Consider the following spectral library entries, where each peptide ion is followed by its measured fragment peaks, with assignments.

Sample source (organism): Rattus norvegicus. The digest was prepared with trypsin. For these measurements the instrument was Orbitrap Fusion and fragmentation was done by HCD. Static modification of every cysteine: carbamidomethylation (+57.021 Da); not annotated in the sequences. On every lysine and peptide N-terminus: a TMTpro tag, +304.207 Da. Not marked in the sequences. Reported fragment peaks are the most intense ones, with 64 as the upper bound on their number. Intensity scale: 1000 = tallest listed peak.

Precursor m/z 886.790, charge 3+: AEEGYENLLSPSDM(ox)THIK
	mz=136.076 int=387 Imm-Y
	mz=185.092 int=44 internal SP
	mz=193.097 int=53
	mz=223.155 int=70 internal HI-CO
	mz=226.082 int=144 internal EN-H2O
	mz=230.170 int=120
	mz=232.177 int=44
	mz=233.180 int=69
	mz=239.114 int=43 internal TH
	mz=244.093 int=93 internal EN
	mz=251.150 int=41 internal HI
	mz=293.113 int=51 internal YE
	mz=300.119 int=87 internal PSD
	mz=301.557 int=37
	mz=305.214 int=135 intact tag
	mz=323.225 int=44
	mz=346.182 int=49
	mz=348.256 int=132 a1
	mz=351.235 int=101 y3++
	mz=376.251 int=214 b1
	mz=383.156 int=39
	mz=388.287 int=80
	mz=407.156 int=40 internal YEN
	mz=420.241 int=71
	mz=437.268 int=45
	mz=450.316 int=49
	mz=451.320 int=1000 y1
	mz=505.294 int=238 b2
	mz=521.289 int=70
	mz=564.404 int=524 y2
	mz=583.828 int=37
	mz=592.833 int=95 y8-CH4SO++
	mz=593.268 int=38
	mz=603.252 int=39
	mz=605.799 int=142
	mz=606.377 int=51
	mz=621.263 int=86
	mz=624.832 int=62 y8++
	mz=634.336 int=300 b3
	mz=634.372 int=60
	mz=673.347 int=54 b4-H2O
	mz=685.261 int=51 internal PSDM(ox)TH
	mz=690.284 int=39
	mz=690.353 int=39
	mz=691.358 int=638 b4
	mz=701.463 int=234 y3
	mz=734.347 int=89
	mz=802.510 int=100 y4
	mz=821.379 int=40
	mz=826.427 int=145 a5
	mz=854.421 int=408 b5
	mz=983.464 int=331 b6
	mz=1029.541 int=45
	mz=1069.512 int=63 a7
	mz=1087.603 int=60 y7-CH4SO
	mz=1097.506 int=575 b7
	mz=1182.594 int=44 a8
	mz=1184.658 int=196 y8-CH4SO
	mz=1210.591 int=215 b8
	mz=1248.656 int=45 y8
	mz=1271.690 int=111 y9-CH4SO
	mz=1323.676 int=68 b9
	mz=1392.696 int=53 b10-H2O
	mz=1410.703 int=39 b10
ID confidence: near certain, 99%

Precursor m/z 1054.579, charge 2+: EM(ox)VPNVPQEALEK
	mz=138.055 int=66
	mz=212.103 int=115 internal PN
	mz=213.098 int=415
	mz=226.118 int=178 internal PQ
	mz=230.170 int=198
	mz=232.177 int=45
	mz=233.180 int=84
	mz=248.194 int=43
	mz=305.214 int=213 intact tag
	mz=311.171 int=137 internal VPN
	mz=355.161 int=145 internal PQE
	mz=362.235 int=49
	mz=388.287 int=82
	mz=406.262 int=257 a1
	mz=426.198 int=200 internal PQEA
	mz=433.254 int=49
	mz=434.257 int=999 b1
	mz=451.320 int=699 y1
	mz=489.299 int=59
	mz=490.306 int=61
	mz=493.276 int=36
	mz=511.287 int=42
	mz=517.294 int=1000 b2-CH4SO
	mz=539.281 int=54 internal PQEAL
	mz=562.352 int=145 y2-H2O
	mz=576.368 int=54
	mz=580.362 int=397 y2
	mz=581.292 int=669 b2
	mz=588.367 int=399
	mz=615.363 int=49
	mz=616.362 int=820 b3-CH4SO
	mz=652.366 int=333 a3
	mz=665.326 int=39 internal PNVPQE
	mz=668.324 int=73 internal PQEALE
	mz=677.413 int=40
	mz=680.361 int=468 b3
	mz=693.447 int=311 y3
	mz=705.409 int=120
	mz=764.483 int=252 y4
	mz=799.462 int=43
	mz=814.430 int=40
	mz=827.458 int=270 b5-CH4SO
	mz=852.479 int=45
	mz=875.515 int=51 y5-H2O
	mz=886.460 int=38
	mz=889.474 int=38
	mz=891.455 int=202 b5
	mz=893.526 int=137 y5
	mz=898.531 int=152
	mz=926.527 int=316 b6-CH4SO
	mz=941.477 int=48
	mz=954.459 int=46
	mz=957.498 int=44
	mz=958.502 int=46
	mz=962.527 int=93 a6
	mz=964.516 int=57
	mz=978.486 int=50
	mz=990.523 int=157 b6
	mz=1023.081 int=54
	mz=1083.601 int=42
	mz=1118.637 int=793 y7
	mz=1217.701 int=56 y8
	mz=1428.799 int=187 y10
	mz=1977.497 int=37
ID confidence: near certain, 99%

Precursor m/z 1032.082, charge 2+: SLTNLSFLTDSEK
	mz=120.081 int=247 Imm-F
	mz=125.053 int=85
	mz=156.764 int=87
	mz=174.153 int=106
	mz=175.119 int=115
	mz=179.170 int=99
	mz=201.124 int=109 internal LS
	mz=226.119 int=253
	mz=227.103 int=87
	mz=230.171 int=552
	mz=233.181 int=137
	mz=272.172 int=110
	mz=305.215 int=644 intact tag
	mz=306.120 int=87
	mz=323.225 int=118
	mz=325.188 int=87
	mz=364.252 int=194 a1
	mz=374.236 int=156
	mz=388.288 int=255
	mz=392.246 int=1000 b1
	mz=395.923 int=88
	mz=418.299 int=119
	mz=433.273 int=113
	mz=436.256 int=100
	mz=451.320 int=830 y1
	mz=477.336 int=125 a2
	mz=487.321 int=97 b2-H2O
	mz=505.175 int=85
	mz=505.331 int=353 b2
	mz=506.257 int=98
	mz=580.363 int=193 y2
	mz=598.389 int=83
	mz=606.379 int=226 b3
	mz=667.395 int=790 y3
	mz=701.051 int=86
	mz=720.421 int=701 b4
	mz=720.835 int=125
	mz=720.869 int=185
	mz=770.129 int=85
	mz=805.511 int=82 a5
	mz=813.481 int=103
	mz=833.505 int=398 b5
	mz=836.484 int=245
	mz=851.448 int=99
	mz=883.470 int=275 y5
	mz=902.527 int=195 b6-H2O
	mz=920.536 int=219 b6
	mz=996.553 int=140 y6
	mz=1040.614 int=104
	mz=1049.596 int=98 b7-H2O
	mz=1050.597 int=140
	mz=1067.610 int=158 b7
	mz=1098.671 int=101
	mz=1159.621 int=100
	mz=1174.570 int=139
	mz=1231.657 int=185
	mz=1344.749 int=112
	mz=1544.792 int=114
	mz=1813.732 int=122
	mz=1904.005 int=115
	mz=1907.031 int=116
	mz=1976.354 int=97
	mz=2095.768 int=92
	mz=2096.234 int=101
ID confidence: near certain, 99%

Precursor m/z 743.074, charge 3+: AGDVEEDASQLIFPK
	mz=120.081 int=125 Imm-F
	mz=136.076 int=63
	mz=158.092 int=38
	mz=159.076 int=83 internal AS
	mz=159.092 int=60
	mz=175.119 int=165
	mz=212.455 int=98
	mz=212.461 int=207
	mz=216.098 int=104 internal SQ
	mz=217.134 int=44
	mz=227.066 int=126 internal ED-H2O
	mz=229.118 int=50 internal VE
	mz=230.170 int=111
	mz=232.177 int=44
	mz=233.180 int=62
	mz=241.082 int=88 internal EE-H2O
	mz=242.150 int=49 internal QL
	mz=245.077 int=172 internal ED
	mz=256.093 int=41
	mz=259.092 int=129 internal EE
	mz=274.690 int=116 y2++
	mz=301.185 int=49
	mz=305.214 int=144 intact tag
	mz=322.241 int=39
	mz=323.225 int=162
	mz=323.909 int=70
	mz=324.188 int=57
	mz=348.256 int=38 a1
	mz=356.108 int=173 internal EED-H2O
	mz=374.119 int=128 internal EED
	mz=376.251 int=111 b1
	mz=388.287 int=103
	mz=388.709 int=219
	mz=433.273 int=51 b2
	mz=451.320 int=469 y1
	mz=452.283 int=69
	mz=453.230 int=89
	mz=490.819 int=131
	mz=510.744 int=84
	mz=513.279 int=64
	mz=546.262 int=63
	mz=547.370 int=53
	mz=548.300 int=507 b3
	mz=548.372 int=1000 y2
	mz=570.794 int=86
	mz=586.770 int=55
	mz=589.780 int=45
	mz=591.306 int=58
	mz=619.373 int=40 a4
	mz=644.371 int=70
	mz=647.368 int=701 b4
	mz=695.441 int=255 y3
	mz=710.348 int=42
	mz=767.405 int=93
	mz=776.411 int=623 b5
	mz=808.526 int=41 y4
	mz=846.428 int=46
	mz=866.471 int=44
	mz=894.556 int=142
	mz=905.453 int=127 b6
	mz=1018.479 int=92
	mz=1020.479 int=188 b7
	mz=1091.513 int=52 b8
	mz=1330.729 int=42
ID confidence: near certain, 99%

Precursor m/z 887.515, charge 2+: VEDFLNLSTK
	mz=120.081 int=469 Imm-F
	mz=136.076 int=56
	mz=159.076 int=69
	mz=165.102 int=59
	mz=175.119 int=73
	mz=179.170 int=44
	mz=187.072 int=122
	mz=200.103 int=225
	mz=201.087 int=186
	mz=201.123 int=51 internal LS
	mz=230.170 int=290
	mz=232.177 int=47
	mz=233.180 int=182
	mz=248.193 int=75
	mz=259.108 int=54
	mz=272.171 int=68
	mz=276.134 int=197
	mz=288.119 int=58
	mz=301.569 int=106
	mz=305.214 int=509 intact tag
	mz=311.171 int=80
	mz=323.225 int=62
	mz=348.257 int=70
	mz=376.252 int=49
	mz=376.288 int=367 a1
	mz=382.201 int=90
	mz=388.288 int=143
	mz=404.283 int=638 b1
	mz=410.711 int=66
	mz=418.298 int=64
	mz=420.241 int=797
	mz=451.320 int=503 y1
	mz=475.734 int=53
	mz=505.330 int=79 a2
	mz=530.224 int=44
	mz=533.326 int=244 b2
	mz=552.368 int=314 y2
	mz=603.379 int=55
	mz=639.400 int=451 y3
	mz=648.352 int=1000 b3
	mz=652.362 int=66
	mz=680.358 int=247
	mz=722.571 int=63
	mz=752.483 int=162 y4
	mz=764.396 int=57
	mz=767.426 int=148 a4
	mz=781.405 int=130
	mz=795.421 int=432 b4
	mz=838.426 int=49
	mz=838.478 int=59
	mz=839.428 int=49
	mz=866.526 int=154 y5
	mz=908.504 int=259 b5
	mz=967.469 int=118
	mz=979.610 int=98 y6
	mz=994.550 int=57 a6
	mz=1022.548 int=396 b6
	mz=1095.521 int=65
	mz=1096.528 int=92
	mz=1126.676 int=116 y7
	mz=1135.632 int=202 b7
	mz=1521.831 int=46
	mz=1613.879 int=114
	mz=1618.895 int=83
ID confidence: near certain, 99%

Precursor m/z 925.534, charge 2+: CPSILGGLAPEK
	mz=120.081 int=48
	mz=136.076 int=26
	mz=166.086 int=22
	mz=175.119 int=54
	mz=179.170 int=30
	mz=212.395 int=271
	mz=212.402 int=108
	mz=230.170 int=184
	mz=232.177 int=65
	mz=233.180 int=92
	mz=248.193 int=49
	mz=251.204 int=28
	mz=298.176 int=21 internal PSI
	mz=301.555 int=34
	mz=304.230 int=37
	mz=305.214 int=288 intact tag
	mz=348.256 int=152
	mz=374.235 int=118
	mz=376.251 int=348
	mz=388.287 int=57
	mz=390.303 int=54
	mz=392.245 int=39
	mz=404.282 int=29
	mz=410.239 int=25
	mz=418.170 int=21
	mz=418.298 int=108
	mz=427.297 int=30
	mz=433.273 int=59
	mz=437.214 int=30
	mz=437.250 int=218 a1
	mz=451.319 int=358 y1
	mz=465.245 int=481 b1
	mz=476.315 int=22
	mz=508.339 int=26
	mz=523.323 int=27
	mz=531.384 int=30
	mz=548.300 int=1000
	mz=550.386 int=29
	mz=621.334 int=45 a3
	mz=631.318 int=62 b3-H2O
	mz=633.388 int=53
	mz=649.330 int=138 b3
	mz=649.455 int=27
	mz=661.383 int=554
	mz=677.415 int=517 y3
	mz=732.454 int=80
	mz=734.418 int=105 a4
	mz=744.402 int=53 b4-H2O
	mz=748.452 int=166 y4
	mz=760.452 int=261
	mz=762.413 int=139 b4
	mz=778.464 int=30
	mz=867.510 int=21
	mz=875.496 int=95 b5
	mz=918.555 int=40 y6
	mz=932.516 int=50 b6
	mz=975.577 int=57 y7
	mz=989.541 int=62 b7
	mz=1074.626 int=42 a8
	mz=1088.659 int=37 y8
	mz=1102.622 int=97 b8
	mz=1173.659 int=76 b9
	mz=1202.665 int=24
	mz=1385.827 int=31 y11
ID confidence: near certain, 99%